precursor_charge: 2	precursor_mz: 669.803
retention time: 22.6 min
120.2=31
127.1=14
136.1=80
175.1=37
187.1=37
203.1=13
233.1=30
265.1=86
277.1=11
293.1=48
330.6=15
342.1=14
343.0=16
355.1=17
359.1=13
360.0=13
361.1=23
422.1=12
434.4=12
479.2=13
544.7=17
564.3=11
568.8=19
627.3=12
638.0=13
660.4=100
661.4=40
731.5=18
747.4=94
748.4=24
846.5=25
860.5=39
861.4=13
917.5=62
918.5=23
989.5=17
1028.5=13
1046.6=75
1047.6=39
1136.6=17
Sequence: YEEGLSPEQMR (very strong, 99%)
Modified residues: none
Chemical formula: C56H87N15O21S
Calculated monoisotopic mass: 1337.5922 Da
Backbone bonds with an ion: 7 of 10
Residues the ladder does not order: Y1-E2, P7-E8, Q9-M10
Peak assignments: y1 (175.1), y3 (434.4), y5 (660.4), y6 (747.4), y7 (860.5), y8 (917.5), y9 (1046.6), b2 (293.1), b3 (422.1), b4 (479.2), y9-H2O (1028.5), a2 (265.1), y6 isotope (748.4), y7 isotope (861.4), y8 isotope (918.5), y9 isotope (1047.6)

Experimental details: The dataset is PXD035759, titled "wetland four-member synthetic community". Conditions of this sample: organism: Ruminiclostridium cellulolyticum + Desulfovibrio vulgaris + Methanospirillum hungatei + Methanosaeta concilii; strain: H10 + Hildenborough + JF-1 + GP6; material: cells (quad-culture cell pellet); medium: modified VM medium with 10 g/L cellulose. Protease: trypsin. Mass spectrometer LTQ Orbitrap Elite, fragmentation HCD. Fragment masses are of low resolution, good to about 0.5 m/z.